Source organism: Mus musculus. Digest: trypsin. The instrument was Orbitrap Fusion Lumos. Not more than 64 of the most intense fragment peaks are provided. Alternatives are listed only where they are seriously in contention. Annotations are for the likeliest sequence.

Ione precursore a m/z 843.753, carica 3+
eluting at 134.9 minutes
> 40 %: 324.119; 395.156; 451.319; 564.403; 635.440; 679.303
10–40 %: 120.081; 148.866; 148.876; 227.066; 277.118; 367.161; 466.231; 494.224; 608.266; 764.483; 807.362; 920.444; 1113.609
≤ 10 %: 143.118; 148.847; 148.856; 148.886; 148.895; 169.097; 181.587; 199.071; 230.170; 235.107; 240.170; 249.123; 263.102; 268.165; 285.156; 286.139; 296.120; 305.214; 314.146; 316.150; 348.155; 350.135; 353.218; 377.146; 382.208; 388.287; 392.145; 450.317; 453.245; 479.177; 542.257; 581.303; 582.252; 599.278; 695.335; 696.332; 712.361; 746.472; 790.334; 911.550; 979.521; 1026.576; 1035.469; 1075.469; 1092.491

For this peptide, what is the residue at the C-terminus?
Lysine, written K.

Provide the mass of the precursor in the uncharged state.
With 1.00728 as the proton mass, (m/z − 1.00728) × 3 = 2528.237 Da.

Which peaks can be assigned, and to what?
395.156: b4-98, 451.319: y1, 324.119: b3-98, 564.403: y2, 635.440: y3, 679.303: b7-98, 494.224: b5-98, 120.081: F immonium, 227.066: b2-98, 764.483: y4, 277.118: int FE, 608.266: b6-98, 807.362: b8-98, 1113.609: y7, 920.444: b9-98, 314.146: int NAQ, 286.139: int LDG, 169.097: int PA, 1092.491: b11-98, 911.550: y5, 235.107: int DF-28, 382.208: int PAVN, 453.245: int PAVNA, 268.165: int PAV, 249.123: int FE-28, 1035.469: b10-98, 350.135: int SDF, 316.150: int ISD, 305.214: tag ion, 285.156: int AVN, 392.145: int DFE, 348.155: int FEA, 479.177: int SDFE, 581.303: int PAVNAQ, 1026.576: y6, 263.102: int DF, 746.472: y4-18

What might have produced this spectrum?
(ac)-S(ph)DPAVNAQLDGIISDFEALK(tmtpro) [99%]

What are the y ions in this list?
y1, y2, y3, y4, y5, y6 and y7.

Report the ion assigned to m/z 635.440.
m/z 635.440: y3, the last 3 residues (ALK), charge 1+.